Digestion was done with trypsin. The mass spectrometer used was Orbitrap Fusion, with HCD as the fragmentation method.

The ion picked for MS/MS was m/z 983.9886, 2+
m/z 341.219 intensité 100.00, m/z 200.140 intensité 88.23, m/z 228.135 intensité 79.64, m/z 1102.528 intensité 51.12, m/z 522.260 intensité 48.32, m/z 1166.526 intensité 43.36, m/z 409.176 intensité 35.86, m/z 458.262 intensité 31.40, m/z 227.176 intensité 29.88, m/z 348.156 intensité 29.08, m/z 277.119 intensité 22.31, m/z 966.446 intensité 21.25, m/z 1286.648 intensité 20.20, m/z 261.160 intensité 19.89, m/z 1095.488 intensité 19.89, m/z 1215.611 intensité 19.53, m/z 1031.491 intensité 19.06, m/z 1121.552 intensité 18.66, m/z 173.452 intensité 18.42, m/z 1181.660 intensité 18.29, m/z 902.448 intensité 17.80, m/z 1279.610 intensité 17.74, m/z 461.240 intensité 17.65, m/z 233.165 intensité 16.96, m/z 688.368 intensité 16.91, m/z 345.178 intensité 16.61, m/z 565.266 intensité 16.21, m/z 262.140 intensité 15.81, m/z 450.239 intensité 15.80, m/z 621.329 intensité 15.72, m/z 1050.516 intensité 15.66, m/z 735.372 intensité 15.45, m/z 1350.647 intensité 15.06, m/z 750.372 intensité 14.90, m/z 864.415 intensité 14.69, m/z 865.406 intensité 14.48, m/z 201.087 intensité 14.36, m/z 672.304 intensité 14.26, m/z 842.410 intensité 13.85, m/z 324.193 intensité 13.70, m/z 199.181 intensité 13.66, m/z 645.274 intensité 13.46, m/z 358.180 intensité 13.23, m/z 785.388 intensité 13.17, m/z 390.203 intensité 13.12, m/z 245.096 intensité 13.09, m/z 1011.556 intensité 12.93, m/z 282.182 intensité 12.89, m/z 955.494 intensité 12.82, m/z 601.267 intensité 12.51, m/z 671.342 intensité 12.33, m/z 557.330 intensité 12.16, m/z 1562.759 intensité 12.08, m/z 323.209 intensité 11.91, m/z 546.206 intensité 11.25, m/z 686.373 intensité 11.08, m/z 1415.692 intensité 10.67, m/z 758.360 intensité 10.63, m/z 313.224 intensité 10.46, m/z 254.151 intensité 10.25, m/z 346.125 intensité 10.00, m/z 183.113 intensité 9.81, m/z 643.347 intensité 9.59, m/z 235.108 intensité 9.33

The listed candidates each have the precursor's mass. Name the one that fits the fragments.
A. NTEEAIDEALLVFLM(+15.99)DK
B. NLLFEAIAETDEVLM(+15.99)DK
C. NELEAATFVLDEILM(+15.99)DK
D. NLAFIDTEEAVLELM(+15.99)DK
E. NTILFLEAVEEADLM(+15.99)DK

Answer: B (NLLFEAIAETDEVLM(+15.99)DK). b and y ions that find a matching peak: 3 for A, 14 for B, 3 for C, 4 for D and 3 for E.

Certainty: firm
Matched peaks:
- 262.140: y2
- 409.176: y3
- 522.260: y4
- 621.329: y5
- 750.372: y6
- 865.406: y7
- 966.446: y8
- 1095.488: y9
- 1166.526: y10
- 1279.610: y11
- 1350.647: y12
- 228.135: b2
- 341.219: b3
- 688.368: b6
- 345.178: y3-CH4SO
- 458.262: y4-CH4SO
- 557.330: y5-CH4SO
- 686.373: y6-CH4SO
- 902.448: y8-CH4SO
- 1031.491: y9-CH4SO
- 1102.528: y10-CH4SO
- 1215.611: y11-CH4SO
- 1286.648: y12-CH4SO
- 1415.692: y13-CH4SO
- 1562.759: y14-CH4SO
- 323.209: b3-H2O
- 324.193: b3-NH3
- 671.342: b6-NH3
- 200.140: a2
- 313.224: a3
- 201.087: int(EA)
- 233.165: int(LF-CO)
- 261.160: int(LF)
- 277.119: int(FE)
- 346.125: int(ETD)
- 348.156: int(FEA)
- 390.203: int(LFE)
- 461.240: int(LFEA)
Another precursor seems to contribute: ILIPM(+15.99)INEAIGIYAEGIASVEGIDTAMK/3 at m/z 983.52, with b2 227.176, y4 450.239, y5 565.266, y7 735.372, y8 864.415, b9 1011.556, y10 1050.516, y11 1121.552, b11 1181.660